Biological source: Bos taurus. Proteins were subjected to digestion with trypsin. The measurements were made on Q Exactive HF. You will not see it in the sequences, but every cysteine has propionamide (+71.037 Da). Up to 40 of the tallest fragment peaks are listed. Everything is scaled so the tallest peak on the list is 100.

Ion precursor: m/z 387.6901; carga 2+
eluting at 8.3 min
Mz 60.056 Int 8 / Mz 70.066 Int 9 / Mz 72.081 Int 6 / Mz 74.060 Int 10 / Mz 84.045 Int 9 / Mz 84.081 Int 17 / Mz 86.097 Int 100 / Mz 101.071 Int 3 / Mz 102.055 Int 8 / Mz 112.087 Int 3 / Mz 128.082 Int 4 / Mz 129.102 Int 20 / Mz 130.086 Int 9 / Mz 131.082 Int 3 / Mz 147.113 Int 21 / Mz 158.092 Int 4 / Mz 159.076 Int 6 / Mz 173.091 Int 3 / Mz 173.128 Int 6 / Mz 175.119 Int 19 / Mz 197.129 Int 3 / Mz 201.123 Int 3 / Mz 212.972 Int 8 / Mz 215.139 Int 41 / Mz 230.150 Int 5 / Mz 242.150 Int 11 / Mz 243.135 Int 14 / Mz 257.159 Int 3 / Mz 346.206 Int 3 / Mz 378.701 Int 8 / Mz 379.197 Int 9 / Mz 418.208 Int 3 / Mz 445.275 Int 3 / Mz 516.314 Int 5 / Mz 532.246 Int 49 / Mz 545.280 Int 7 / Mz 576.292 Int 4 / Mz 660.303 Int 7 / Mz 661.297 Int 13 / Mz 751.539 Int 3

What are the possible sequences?
LEGGGGER - 0.95

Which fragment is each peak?
86.097: imm. L/I
532.246: y6
215.139: a2
175.119: y1
243.135: b2
661.297: y7
84.045: imm. E-18
102.055: imm. E
158.092: y1-17
418.208: y4
112.087: imm. R-17

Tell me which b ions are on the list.
b2.